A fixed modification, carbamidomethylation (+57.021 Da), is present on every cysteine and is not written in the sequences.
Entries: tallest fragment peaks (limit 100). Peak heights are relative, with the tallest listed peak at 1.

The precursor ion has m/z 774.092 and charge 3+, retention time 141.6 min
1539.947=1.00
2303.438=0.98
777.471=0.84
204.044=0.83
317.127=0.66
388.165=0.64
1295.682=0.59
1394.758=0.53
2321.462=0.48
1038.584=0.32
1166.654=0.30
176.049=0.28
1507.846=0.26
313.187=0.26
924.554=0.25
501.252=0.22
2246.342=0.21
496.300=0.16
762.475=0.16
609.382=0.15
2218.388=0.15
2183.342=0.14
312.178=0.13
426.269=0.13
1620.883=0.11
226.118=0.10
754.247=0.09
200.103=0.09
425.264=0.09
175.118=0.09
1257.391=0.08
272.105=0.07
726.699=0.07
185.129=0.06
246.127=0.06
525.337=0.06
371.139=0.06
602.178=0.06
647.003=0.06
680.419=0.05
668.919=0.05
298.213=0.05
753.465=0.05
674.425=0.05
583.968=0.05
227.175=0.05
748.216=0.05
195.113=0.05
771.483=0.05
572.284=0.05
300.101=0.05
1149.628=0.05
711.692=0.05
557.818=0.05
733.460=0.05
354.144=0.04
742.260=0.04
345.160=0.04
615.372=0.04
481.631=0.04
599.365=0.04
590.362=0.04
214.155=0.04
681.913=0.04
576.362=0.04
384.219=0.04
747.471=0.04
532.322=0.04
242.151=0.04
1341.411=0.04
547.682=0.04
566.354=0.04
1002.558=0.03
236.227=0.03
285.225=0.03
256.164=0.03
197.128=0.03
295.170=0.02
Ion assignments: 175.12: y1 +R, 312.18: y2 +H, 425.26: y3 +I, 496.30: y4 +A, 609.38: y5 +I, 680.42: y6 +A, 777.47: y7 +P, 924.55: y8 +F, 1038.58: y9 +N, 1166.65: y10 +Q, 1295.68: y11 +E, 1394.76: y12 +V, 1507.85: y13 +L, 1002.56: y18++, 204.04: b1 +[+43.0058]-C, 317.13: b2 +I, 388.17: b3 +A, 501.25: b4 +L, 572.28: b5 +A, 1149.63: y10-NH3, 176.05: a1, 185.13: int(IA), 200.10: int(AQ), 214.16: int(QL-CO), 227.18: int(LL), 242.15: int(QL), 256.16: int(ALA), 298.21: int(IAL), 313.19: int(LAQ), 426.27: int(LAQL)
Putative peptide: [+43.0058]-CIALAQLLVEQNFPAIAIHR, probability 0.90
Theoretical neutral mass: 2319.2522 Da
Intensity explained: 58%
Bonds covered: 18 of 19
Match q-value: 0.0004
Measured neutral mass: 2319.254 Da
Residues whose order the peaks leave open: Q6-L7

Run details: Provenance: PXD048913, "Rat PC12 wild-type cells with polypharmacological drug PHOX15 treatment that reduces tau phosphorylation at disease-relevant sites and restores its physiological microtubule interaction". The sample material stems from Rattus norvegicus. The study tests whether the 2-phenyloxazole compound PHOX15, which inhibits tau aggregation and the tau kinases GSK3β and Cdk5, changes protein levels and phosphorylation in neuronal cells. Neuronally differentiated rat PC12 cells were treated with PHOX15 or DMSO carrier and analysed by label-free proteomics and TiO2-enriched phosphoproteomics. NGF-differentiated PC12 cells were lysed in 8 M urea, reduced, alkylated and digested with trypsin/Lys-C; phosphopeptides were enriched with TiO2. Nano-LC on a PepMap C18 column, 180 min gradient, Q Exactive, label-free quantification. Protease for the digest: trypsin. For these measurements the instrument was Q Exactive.